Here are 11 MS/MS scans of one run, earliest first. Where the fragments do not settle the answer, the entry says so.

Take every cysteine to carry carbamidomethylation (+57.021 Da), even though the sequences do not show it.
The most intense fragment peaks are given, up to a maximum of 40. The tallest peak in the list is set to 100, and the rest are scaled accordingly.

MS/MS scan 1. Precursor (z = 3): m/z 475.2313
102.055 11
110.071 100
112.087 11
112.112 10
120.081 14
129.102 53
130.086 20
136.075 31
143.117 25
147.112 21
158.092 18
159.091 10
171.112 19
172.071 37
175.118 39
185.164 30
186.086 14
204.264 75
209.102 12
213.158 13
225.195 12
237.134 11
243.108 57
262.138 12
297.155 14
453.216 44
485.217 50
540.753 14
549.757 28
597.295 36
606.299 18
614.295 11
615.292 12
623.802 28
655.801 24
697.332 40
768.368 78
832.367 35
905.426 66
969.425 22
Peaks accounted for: y1 +R 175.118, y3 +M[Oxidation]Y 485.217, y6 +AM[Dioxidation]I 832.367, y7 +H 969.425, y11(2+) 655.801, b2 +LG 171.112, y1-NH3 158.092, y5-CH4SO 697.332, y6-CH4SO 768.368, y7-CH4SO 905.426, y11-CH4SO(2+) 623.802, a2 143.117, internal GNA 243.108, immonium H 110.071, immonium R-NH3 112.087, immonium Y 136.075
Rank 1: LGNAVHAM[Dioxidation]IM[Oxidation]YR (85%)
Modified residues: dioxidation on M8 and oxidation on M10; Molecular formula: C60H98N18O18S2; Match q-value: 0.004; Taxon: Mus musculus

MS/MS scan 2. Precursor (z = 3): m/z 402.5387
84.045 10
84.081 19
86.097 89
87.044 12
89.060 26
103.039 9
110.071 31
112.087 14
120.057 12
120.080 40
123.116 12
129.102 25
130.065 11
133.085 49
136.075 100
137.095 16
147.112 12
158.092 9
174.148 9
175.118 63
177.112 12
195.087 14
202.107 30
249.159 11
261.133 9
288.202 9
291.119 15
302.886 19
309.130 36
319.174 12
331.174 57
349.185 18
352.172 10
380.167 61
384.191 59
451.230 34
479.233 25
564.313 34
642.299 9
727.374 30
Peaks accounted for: y1 +R 175.118, y3 +FE 451.230, y4 +L 564.313, y5 +Y 727.374, b2 +HG 195.087, b3 +N 309.130, b4 +A 380.167, b5 +V 479.233, b6 +Y 642.299, y1-NH3 158.092, b3-H2O 291.119, a4 352.172, immonium E-H2O 84.045, immonium L/I 86.097, immonium H 110.071, immonium R-NH3 112.087, immonium F 120.080, immonium Y 136.075
Rank 1: HGNAVYLFER (99%)
Modified residues: none; Molecular formula: C55H80N16O15; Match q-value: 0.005; Taxon: Mus musculus; Specificity: one end was not made by the enzyme

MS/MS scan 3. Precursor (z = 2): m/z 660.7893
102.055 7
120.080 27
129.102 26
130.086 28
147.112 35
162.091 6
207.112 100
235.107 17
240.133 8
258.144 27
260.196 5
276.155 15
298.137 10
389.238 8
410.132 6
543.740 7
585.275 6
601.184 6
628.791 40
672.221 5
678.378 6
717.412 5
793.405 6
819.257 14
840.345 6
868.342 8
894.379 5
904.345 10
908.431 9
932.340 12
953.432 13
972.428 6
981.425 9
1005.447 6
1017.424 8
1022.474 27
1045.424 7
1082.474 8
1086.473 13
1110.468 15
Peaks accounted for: y1 +K 147.112, y2 +E 276.155, y3 +I 389.238, y8 972.428, y9 +N 1086.473, y9(2+) 543.740, b2 +SF 235.107, b5 +ND[Cation:Na]D 601.184, b6 +A 672.221, b7 +M[Oxidation] 819.257, b8 +L 932.340, b9 +I 1045.424, y1-H2O 129.102, y1-NH3 130.086, y2-H2O 258.144, y8-CH4SO 908.431, y9-CH4SO 1022.474, b8-CH4SO 868.342, b9-CH4SO 981.425, b10-CH4SO 1110.468, a2 207.112, a8 904.345, a9 1017.424, precursor-CH4SO(2+) 628.791, immonium E 102.055, immonium F 120.080
Rank 1: SFNDDAM[Oxidation]LIEK with a sodium ion in place of a proton (+21.982 Da); the site is not settled (90%)
Taxon: Mus musculus

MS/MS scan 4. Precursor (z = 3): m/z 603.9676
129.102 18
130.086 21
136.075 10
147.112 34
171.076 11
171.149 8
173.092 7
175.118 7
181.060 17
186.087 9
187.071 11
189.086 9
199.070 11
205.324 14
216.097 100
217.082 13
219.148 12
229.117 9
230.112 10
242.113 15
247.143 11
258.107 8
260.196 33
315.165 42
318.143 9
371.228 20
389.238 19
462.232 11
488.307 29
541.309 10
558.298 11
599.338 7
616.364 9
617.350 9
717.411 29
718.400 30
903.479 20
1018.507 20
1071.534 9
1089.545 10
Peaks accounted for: y1 +K 147.112, y2 +I 260.196, y3 +E 389.238, y4 +V 488.307, y5 +Q 616.364, y6 +T 717.411, y8 +GQ[Deamidated] 903.479, y9 +D 1018.507, y10 +A 1089.545, b2 +SQ 216.097, b3 +V 315.165, b4 +F 462.232, y1-H2O 129.102, y1-NH3 130.086, y3-H2O 371.228, y5-NH3 599.338, y10-H2O 1071.534, b2-NH3 199.070, internal ST-H2O 171.076, internal TA 173.092, internal AD 187.071, internal ST 189.086, internal VF-CO 219.148, internal VE 229.117, internal TQ 230.112, internal VF 247.143, internal AAD 258.107
Rank 1: SQVFSTAADGQ[Deamidated]TQVEIK (75%); else SQVFSTAADGQTQ[Deamidated]VEIK (20%)
Taxon: Mus musculus

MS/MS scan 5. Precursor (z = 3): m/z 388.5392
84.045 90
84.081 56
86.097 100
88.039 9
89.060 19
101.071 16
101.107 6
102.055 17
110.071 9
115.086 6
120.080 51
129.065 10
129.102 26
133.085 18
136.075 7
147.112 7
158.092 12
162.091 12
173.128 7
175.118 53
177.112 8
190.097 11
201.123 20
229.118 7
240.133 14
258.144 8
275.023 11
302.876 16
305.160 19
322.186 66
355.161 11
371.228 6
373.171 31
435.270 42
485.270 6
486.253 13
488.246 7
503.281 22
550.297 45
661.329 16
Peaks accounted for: y1 +R 175.118, y2 +F 322.186, y3 +L 435.270, y4 +D 550.297, b2 +KQ[Deamidated] 258.144, b3 +D 373.171, b4 +L 486.253, y1-NH3 158.092, y2-NH3 305.160, y5-NH3 661.329, b2-H2O 240.133, b3-H2O 355.161, a1 101.107, internal DL-CO 201.123, internal DL 229.118, immonium Q-NH3 84.045, immonium K-NH3 84.081, immonium L/I 86.097, immonium D 88.039, immonium Q 101.071, immonium F 120.080
Rank 1: KQ[Deamidated]DLQDLFR (98%)
Modified residues: deamidation on Q2; Molecular formula: C51H82N14O17; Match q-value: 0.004; Taxon: Mus musculus

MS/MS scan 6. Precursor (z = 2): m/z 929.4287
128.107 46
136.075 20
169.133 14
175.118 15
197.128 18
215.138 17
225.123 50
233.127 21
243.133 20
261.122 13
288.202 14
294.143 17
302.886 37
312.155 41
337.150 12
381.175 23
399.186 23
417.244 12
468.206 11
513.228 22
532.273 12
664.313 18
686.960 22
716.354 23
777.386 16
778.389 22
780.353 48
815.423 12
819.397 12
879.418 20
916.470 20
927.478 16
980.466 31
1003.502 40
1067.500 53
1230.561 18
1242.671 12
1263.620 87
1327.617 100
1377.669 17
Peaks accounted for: y1 +R 175.118, y2 +L 288.202, y3 +E 417.244, y4 +D 532.273, y6 +TM[Oxidation] 780.353, y7 +V 879.418, y8 +T 980.466, y9 +S 1067.500, y10 +Y 1230.561, y11 +P 1327.617, y11(2+) 664.313, b2 +[Acetyl]-IS 243.133, y6-CH4SO 716.354, y7-CH4SO 815.423, y8-CH4SO 916.470, y9-CH4SO 1003.502, y11-CH4SO 1263.620, b2-H2O 225.123, b3-H2O 312.155, b4-H2O 399.186, b5-H2O 513.228, a1 128.107, a2 215.138, internal PY-CO 233.127, internal PY 261.122, immonium Y 136.075
Rank 1: [Acetyl]-ISSSNPYSTVTM[Oxidation]DELR (90%)
Modified residues: acetylation on the N-terminus and oxidation on M12; Molecular formula: C77H124N20O31S; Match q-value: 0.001; Taxon: Mus musculus

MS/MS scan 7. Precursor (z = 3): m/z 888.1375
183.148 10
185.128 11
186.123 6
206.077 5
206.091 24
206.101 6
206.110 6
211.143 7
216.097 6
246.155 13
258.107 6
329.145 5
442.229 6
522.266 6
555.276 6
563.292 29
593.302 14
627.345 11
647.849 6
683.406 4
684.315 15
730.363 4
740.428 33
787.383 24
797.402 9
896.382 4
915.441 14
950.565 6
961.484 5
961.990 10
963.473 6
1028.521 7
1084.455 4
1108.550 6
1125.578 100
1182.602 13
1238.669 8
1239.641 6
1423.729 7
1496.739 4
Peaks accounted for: no assignments
Rank 1: unknown

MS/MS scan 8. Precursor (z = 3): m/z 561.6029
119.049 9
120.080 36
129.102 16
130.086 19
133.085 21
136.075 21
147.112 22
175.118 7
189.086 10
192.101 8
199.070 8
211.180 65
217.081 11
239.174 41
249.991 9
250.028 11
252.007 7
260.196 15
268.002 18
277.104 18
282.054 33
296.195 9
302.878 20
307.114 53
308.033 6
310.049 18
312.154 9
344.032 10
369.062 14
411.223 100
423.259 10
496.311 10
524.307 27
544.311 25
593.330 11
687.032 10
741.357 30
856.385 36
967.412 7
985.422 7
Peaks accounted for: y1 +K 147.112, y2 +L 260.196, y3 +Y 423.259, y6 +GCT 741.357, y7 +D 856.385, y8 +E 985.422, b2 +[Delta:H(2)C(2)]-VL 239.174, b3 +G 296.195, b4 +D 411.223, b5 +L 524.307, y1-H2O 129.102, y1-NH3 130.086, y8-H2O 967.412, b6-H2O 593.330, a2 211.180, a5 496.311, internal SE-CO 189.086, internal SE-H2O 199.070, internal SE 217.081, immonium Y 136.075
Rank 1: [Delta:H(2)C(2)]-VLGDLSSEDGCTYLK (85%)
Modified residues: an acetaldehyde adduct on the N-terminus; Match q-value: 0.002; Taxon: Mus musculus

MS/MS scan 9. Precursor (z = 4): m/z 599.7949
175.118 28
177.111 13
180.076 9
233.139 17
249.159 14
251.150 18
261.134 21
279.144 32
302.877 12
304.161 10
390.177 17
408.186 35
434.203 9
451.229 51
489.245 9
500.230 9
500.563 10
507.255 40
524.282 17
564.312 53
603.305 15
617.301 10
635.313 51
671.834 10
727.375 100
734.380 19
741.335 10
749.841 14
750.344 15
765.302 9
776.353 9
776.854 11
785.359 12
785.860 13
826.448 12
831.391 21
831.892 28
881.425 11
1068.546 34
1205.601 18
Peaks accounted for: y1 +R 175.118, y2 +E 304.161, y3 +F 451.229, y4 +L 564.312, y5 +Y 727.375, y6 +V 826.448, y9 +GNA 1068.546, y10 +H 1205.601, y10(2+) 603.305, y11(2+) +H 671.834, y14(2+) +FGD 831.391, b13(2+) 750.344, b13(3+) 500.563, b14(2+) +A 785.860, y3-NH3 434.203, b13-H2O(2+) 741.335, b14-H2O(2+) 776.854, y14(2+) iso1 831.892
Rank 1: [Carbamyl]-HVEVQVFGDHHGNAVYLFER (80%)

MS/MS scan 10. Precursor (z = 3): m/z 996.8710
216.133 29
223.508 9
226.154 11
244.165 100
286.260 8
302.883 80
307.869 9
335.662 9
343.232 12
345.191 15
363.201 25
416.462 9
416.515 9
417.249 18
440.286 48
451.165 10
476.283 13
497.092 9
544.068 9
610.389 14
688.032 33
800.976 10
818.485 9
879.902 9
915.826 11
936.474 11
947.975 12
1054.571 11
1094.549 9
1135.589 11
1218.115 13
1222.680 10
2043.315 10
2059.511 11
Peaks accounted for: y2 +PK 244.165, y3 +V 343.232, y4 +P 440.286, y6 +GI 610.389, b2 +SK 216.133, b3 +F 363.201, b4 +I 476.283, y2-H2O 226.154, b3-H2O 345.191
Rank 1: SKFILLDNTVHLFSM[Oxidation]EGSIEVGIPVPK via the M+2 peak (85%)
Modified residues: oxidation on M15; Molecular formula: C137H220N32O40S; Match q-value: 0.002; Taxon: Mus musculus

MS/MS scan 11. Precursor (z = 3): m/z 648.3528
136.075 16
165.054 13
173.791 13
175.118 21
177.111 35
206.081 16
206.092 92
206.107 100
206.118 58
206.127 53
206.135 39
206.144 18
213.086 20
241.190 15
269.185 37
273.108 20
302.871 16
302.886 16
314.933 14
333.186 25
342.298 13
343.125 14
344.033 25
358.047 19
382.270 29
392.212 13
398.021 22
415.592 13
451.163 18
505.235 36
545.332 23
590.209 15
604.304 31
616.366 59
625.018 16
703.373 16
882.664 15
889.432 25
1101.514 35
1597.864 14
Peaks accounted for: y1 +R 175.118, y3 +SA 333.186, y5 +GD 505.235, y6 +V 604.304, y7 +V 703.373, y9 +GE 889.432, y11 +PD 1101.514, b2 +[Acetyl]-LL 269.185, b3 +I 382.270, b4 +Y 545.332, b5 +A 616.366, a2 241.190, immonium Y 136.075
Rank 1: [Acetyl]-LLIYAILPDGEVVGDSAR (85%)
Modified residues: acetylation on the N-terminus; Molecular formula: C88H143N21O28; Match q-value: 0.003; Taxon: Bos taurus

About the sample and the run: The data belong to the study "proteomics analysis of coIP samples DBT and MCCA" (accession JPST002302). Taxon: Mus musculus. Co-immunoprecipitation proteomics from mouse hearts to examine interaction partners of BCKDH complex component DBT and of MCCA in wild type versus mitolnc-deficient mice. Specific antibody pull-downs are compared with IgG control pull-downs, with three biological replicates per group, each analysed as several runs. Recorded for this sample: genotype: wild type; treatment: anti-MCCA antibody pull-down. Peptides were generated by digestion with trypsin. Spectra were acquired by HCD fragmentation; the instrument was Q Exactive.